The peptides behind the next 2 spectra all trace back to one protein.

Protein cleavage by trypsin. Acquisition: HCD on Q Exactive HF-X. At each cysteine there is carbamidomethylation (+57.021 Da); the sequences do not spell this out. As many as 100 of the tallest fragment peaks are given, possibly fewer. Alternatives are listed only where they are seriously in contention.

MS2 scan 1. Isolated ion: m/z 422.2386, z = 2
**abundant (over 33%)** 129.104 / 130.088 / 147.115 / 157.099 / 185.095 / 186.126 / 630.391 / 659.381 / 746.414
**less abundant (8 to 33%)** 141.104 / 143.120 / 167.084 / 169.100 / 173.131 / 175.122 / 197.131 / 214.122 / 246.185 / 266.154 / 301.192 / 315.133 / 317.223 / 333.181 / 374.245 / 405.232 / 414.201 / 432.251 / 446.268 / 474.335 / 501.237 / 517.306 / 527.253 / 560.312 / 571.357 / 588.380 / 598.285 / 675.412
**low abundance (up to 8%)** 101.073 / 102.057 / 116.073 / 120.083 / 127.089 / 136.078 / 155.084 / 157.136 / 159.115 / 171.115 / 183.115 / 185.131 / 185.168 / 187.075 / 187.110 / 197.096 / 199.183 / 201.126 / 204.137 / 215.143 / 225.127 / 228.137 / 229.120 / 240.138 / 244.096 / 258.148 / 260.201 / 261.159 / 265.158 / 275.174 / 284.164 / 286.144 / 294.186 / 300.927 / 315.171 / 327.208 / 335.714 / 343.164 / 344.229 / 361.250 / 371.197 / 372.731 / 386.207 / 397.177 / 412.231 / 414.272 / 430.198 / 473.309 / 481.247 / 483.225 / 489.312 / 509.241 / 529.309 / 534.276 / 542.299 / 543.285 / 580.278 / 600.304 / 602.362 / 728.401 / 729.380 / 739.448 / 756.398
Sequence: PSVQDAVK
Estimated probability: 0.99
Explained peaks: 746.414 y7, 147.115 y1, 129.104 y1-H2O, 659.381 y6, 157.099 a2, 185.095 b2, 130.088 y1-NH3, 143.120 int(AV-CO), 317.223 y3, 560.312 y5, 527.253 b5, 246.185 y2, 169.100 int(SV-H2O), 167.084 b2-H2O, 414.201 int(VQDA), 432.251 y4, 315.133 int(QDA), 266.154 b3-H2O, 228.137 int(VQ), 543.285 y5-NH3, 171.115 int(AV), 244.096 int(QD), 159.115 int(SV-CO), 580.278 b6-H2O, 509.241 b5-H2O, 728.401 y7-H2O, 284.164 b3, 430.198 int(SVQD), 542.299 y5-H2O, 343.164 int(VQD), 315.171 int(SVQ), 187.110 int(SV), 286.144 int(DAV), 187.075 int(DA), 101.073 immonium Q

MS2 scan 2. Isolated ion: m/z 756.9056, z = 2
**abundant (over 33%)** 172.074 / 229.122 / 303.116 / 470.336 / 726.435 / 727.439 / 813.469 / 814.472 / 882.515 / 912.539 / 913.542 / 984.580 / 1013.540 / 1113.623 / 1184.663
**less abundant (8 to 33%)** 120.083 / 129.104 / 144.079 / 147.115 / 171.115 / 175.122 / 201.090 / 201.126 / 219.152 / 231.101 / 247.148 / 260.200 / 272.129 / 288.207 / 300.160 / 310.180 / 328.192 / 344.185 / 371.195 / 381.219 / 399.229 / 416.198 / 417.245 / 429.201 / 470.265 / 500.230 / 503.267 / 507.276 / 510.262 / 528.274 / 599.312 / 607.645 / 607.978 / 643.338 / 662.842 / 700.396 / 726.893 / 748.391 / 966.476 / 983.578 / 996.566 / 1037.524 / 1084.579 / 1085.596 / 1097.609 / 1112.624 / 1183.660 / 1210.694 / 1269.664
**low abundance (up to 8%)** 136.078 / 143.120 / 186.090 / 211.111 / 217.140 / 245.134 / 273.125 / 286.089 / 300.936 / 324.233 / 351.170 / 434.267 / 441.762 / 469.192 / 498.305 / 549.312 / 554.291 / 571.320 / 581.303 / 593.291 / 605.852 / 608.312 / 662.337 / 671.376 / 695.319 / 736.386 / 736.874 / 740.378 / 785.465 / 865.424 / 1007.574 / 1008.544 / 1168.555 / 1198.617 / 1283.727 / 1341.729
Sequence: (carb)-QMITNPHTISSIK
Estimated probability: 0.90
Explained peaks: 172.074 b1, 303.116 b2, 882.515 y8, 1097.609 y10, 417.245 y4-NH3, 500.230 b4-NH3, 147.115 y1, 129.104 y1-H2O, 416.198 b3, 996.566 y9, 1210.694 y11, 748.391 parent-NH3^2, 260.200 y2, 144.079 a1, 605.852 y11^2, 286.089 b2-NH3, 671.376 y12^2, 441.762 y8^2, 549.312 y10^2, 1341.729 y12, 785.465 y7, 434.267 y4

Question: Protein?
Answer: Chaperone protein DnaK (dnaK, A0A1D2KP24, Brochothrix thermosphacta).

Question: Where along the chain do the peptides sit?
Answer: QMITNPHTISSIK (56-68), PSVQDAVK (317-324).

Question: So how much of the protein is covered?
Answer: 21 of 612 residues; coverage 3%.